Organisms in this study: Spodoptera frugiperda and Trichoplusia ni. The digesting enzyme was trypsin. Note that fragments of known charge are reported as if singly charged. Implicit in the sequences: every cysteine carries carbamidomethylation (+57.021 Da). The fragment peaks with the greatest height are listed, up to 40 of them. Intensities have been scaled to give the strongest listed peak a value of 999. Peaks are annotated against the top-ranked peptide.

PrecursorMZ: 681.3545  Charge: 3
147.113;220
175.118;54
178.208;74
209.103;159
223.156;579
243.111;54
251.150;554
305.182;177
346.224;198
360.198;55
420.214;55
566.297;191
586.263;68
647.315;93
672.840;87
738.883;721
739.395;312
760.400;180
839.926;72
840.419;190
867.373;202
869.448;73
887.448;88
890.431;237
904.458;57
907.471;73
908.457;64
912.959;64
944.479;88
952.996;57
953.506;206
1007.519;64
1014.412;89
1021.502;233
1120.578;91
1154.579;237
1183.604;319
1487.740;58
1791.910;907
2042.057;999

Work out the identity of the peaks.
ion	m/z
precursor	2042.057
y16	1791.910
y13^2	738.883
a2	223.156
b2	251.150
y11	1183.604
y8	890.431
y1	147.113
b3-H2O	346.224
b5	566.297
y3	305.182
y16-H2O^2	887.448
y17-NH3^2	944.479
b15^2	869.448
y15^2	839.926
b16^2	912.959
b16-NH3^2	904.458
y17^2	952.996
y4	420.214

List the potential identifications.
HLLSDHRPPVPIMEDSAK
Assignment confidence: 99%
Other contenders: nothing close

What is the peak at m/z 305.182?
m/z 305.182 represents y3, namely the last 3 residues (SAK), charge 1+.

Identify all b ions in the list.
b2, b5, b15 and b16.

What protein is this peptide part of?
LOW QUALITY PROTEIN: baculoviral IAP repeat-containing protein 6-like (LOC113492500, A0A7E5VBV7, Trichoplusia ni), residues 3404 to 3421.

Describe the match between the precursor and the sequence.
Theory gives m/z 681.3544; the error is then +0.1 ppm.